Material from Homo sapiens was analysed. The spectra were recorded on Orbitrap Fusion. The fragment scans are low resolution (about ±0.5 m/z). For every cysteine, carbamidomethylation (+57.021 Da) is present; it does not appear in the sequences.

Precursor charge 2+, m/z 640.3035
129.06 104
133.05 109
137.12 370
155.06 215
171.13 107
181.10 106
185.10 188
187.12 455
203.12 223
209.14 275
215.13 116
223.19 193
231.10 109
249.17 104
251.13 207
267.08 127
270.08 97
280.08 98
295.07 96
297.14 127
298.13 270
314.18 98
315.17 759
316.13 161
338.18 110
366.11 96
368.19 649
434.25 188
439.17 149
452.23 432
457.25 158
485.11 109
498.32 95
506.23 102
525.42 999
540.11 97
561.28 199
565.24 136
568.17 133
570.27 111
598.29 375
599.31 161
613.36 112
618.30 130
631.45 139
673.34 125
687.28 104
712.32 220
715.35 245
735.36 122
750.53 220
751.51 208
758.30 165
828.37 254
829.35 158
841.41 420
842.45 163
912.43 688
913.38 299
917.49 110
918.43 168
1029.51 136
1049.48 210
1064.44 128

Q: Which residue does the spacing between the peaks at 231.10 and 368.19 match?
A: The spacing of 137.09 matches histidine (H), whose residue mass is 137.06.

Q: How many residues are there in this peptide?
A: Number of residues: 10.

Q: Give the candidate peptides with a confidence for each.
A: TEHAEFLHCK[Label:13C(6)15N(2)] - 99%

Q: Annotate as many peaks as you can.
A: 155.06 y1, 315.17 y2, 452.23 y3, 565.24 y4, 712.32 y5, 841.41 y6, 912.43 y7, 1049.48 y8, 525.42 y8 2+, 231.10 b2, 368.19 b3, 439.17 b4, 568.17 b5, 715.35 b6, 828.37 b7, 137.12 y1-H2O, 297.14 y2-H2O, 298.13 y2-NH3, 434.25 y3-H2O, 203.12 a2, 687.28 a6, 631.45 precursor-H2O 2+, 829.35 b7 M+1, 842.45 y6 M+1, 913.38 y7 M+1